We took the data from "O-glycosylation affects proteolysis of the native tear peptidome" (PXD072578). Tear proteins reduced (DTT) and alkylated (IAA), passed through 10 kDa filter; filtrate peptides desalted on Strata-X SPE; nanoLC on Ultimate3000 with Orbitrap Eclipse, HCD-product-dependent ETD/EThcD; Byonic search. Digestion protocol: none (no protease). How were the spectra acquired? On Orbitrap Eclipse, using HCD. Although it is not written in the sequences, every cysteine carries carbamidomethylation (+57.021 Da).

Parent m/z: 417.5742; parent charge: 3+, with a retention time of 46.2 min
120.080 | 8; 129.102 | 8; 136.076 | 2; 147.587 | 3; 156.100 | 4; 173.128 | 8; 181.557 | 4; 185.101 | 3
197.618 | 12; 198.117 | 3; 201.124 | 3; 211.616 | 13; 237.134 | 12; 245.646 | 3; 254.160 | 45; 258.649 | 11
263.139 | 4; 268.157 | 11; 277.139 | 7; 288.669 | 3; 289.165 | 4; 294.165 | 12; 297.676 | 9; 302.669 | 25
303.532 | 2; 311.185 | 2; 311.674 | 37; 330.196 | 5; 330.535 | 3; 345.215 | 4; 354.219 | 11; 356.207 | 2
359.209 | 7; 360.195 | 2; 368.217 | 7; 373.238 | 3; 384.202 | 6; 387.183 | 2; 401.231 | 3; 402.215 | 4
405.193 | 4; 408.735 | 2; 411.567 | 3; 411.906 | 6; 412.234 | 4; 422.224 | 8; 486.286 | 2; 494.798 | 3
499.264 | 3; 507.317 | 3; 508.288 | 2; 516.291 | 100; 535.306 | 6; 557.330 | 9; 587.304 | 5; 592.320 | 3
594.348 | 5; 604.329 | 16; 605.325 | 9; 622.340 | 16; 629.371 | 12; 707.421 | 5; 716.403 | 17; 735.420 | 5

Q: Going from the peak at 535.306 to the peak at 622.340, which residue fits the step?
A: A difference of 87.034 is observed; it matches serine (S), residue mass 87.032.

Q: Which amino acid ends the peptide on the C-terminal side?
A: Proline (P)

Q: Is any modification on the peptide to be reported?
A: None.

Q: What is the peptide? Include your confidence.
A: HRQLSLPRFP
How sure: 99%

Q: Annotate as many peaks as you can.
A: 120.08 -> immonium F; 147.59 -> b2 2+; 173.13 -> internal LS-CO; 201.12 -> internal LS; 211.62 -> b3 2+; 254.16 -> internal PR; 258.65 -> y4 2+; 263.14 -> y2; 268.16 -> b4 2+; 277.14 -> b2-NH3; 294.17 -> b2; 302.67 -> b5-H2O 2+; 311.67 -> b5 2+; 359.21 -> b6-H2O 2+; 368.22 -> b6 2+; 401.23 -> y3-H2O; 402.22 -> y3-NH3; 405.19 -> b3-NH3; 411.57 -> precursor-H2O 3+; 411.91 -> precursor-NH3 3+; 422.22 -> b3; 486.29 -> b8-NH3 2+; 494.80 -> b8 2+; 499.26 -> y4-NH3; 516.29 -> y4; 535.31 -> b4; 557.33 -> y9 2+; 594.35 -> a5; 604.33 -> b5-H2O; 605.33 -> b5-NH3; 622.34 -> b5; 629.37 -> y5; 716.40 -> y6; 735.42 -> b6

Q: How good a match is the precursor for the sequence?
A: From the calculated m/z, 417.5754, an error of -2.9 ppm follows.